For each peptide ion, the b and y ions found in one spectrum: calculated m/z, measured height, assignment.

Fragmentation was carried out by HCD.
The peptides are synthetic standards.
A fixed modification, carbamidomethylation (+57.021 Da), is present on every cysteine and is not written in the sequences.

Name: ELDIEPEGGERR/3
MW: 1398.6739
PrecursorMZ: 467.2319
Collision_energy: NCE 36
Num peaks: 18
166.11 4 y2++
175.12 18 y1
243.13 5 b2
259.15 1 y4++
287.66 22 y5++
331.22 11 y2
352.18 4 y6++
358.16 2 b3
400.70 100 y7++
465.23 25 y8++
517.28 1 y4
521.77 22 y9++
574.31 7 y5
579.28 26 y10++
635.82 2 y11++
703.35 4 y6
800.40 9 y7
929.44 1 y8

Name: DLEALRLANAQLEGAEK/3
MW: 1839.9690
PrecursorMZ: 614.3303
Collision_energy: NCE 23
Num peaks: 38
147.11 1 y1
229.12 27 b2
276.16 1 y2
323.67 1 y6++
347.19 1 y3
349.70 3 b6++
358.16 10 b3
387.70 2 y7++
404.21 5 y4
406.24 3 b7++
423.22 4 y8++
429.20 6 b4
441.76 4 b8++
480.24 3 y9++
498.78 5 b9++
515.76 1 y10++
533.26 9 y5
534.30 8 b10++
542.28 2 b5
572.30 1 y11++
598.33 3 b11++
646.34 19 y6
650.35 11 y12++
654.87 3 b12++
698.38 5 b6
706.90 20 y13++
742.41 50 y14++
774.40 10 y7
783.42 1 b15++
806.94 100 y15++
811.47 4 b7
845.44 5 y8
882.50 5 b8
959.48 9 y9
996.55 4 b9
1030.52 1 y10
1067.58 3 b10
1195.64 1 b11

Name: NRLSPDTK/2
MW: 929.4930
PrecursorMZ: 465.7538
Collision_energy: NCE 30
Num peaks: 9
147.11 17 y1
248.16 68 y2
271.15 4 b2
392.70 1 b7++
460.24 3 y4
471.27 10 b4
547.27 3 y5
683.35 100 b6
784.39 11 b7

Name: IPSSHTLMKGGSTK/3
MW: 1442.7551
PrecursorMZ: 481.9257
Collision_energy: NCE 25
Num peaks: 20
147.11 2 y1
211.14 3 b2
289.17 1 y6++
312.16 1 b6++
411.23 1 y8++
449.24 5 y5
461.75 2 y9++
498.27 1 b9++
522.27 1 b5
530.28 4 y10++
573.80 5 y11++
577.33 2 y6
617.32 36 y12++
623.31 5 b6
649.33 1 b13++
665.84 100 y13++
708.37 3 y7
821.45 2 y8
867.44 1 b8
922.50 2 y9

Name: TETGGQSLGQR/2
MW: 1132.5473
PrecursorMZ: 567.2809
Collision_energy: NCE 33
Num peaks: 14
175.12 7 y1
231.10 55 b2
303.18 3 y2
332.15 8 b3
360.20 28 y3
401.71 1 y8++
452.24 13 y9++
473.28 12 y4
560.32 33 y5
688.37 11 y6
745.40 21 y7
802.42 50 y8
903.46 100 y9
1032.51 2 y10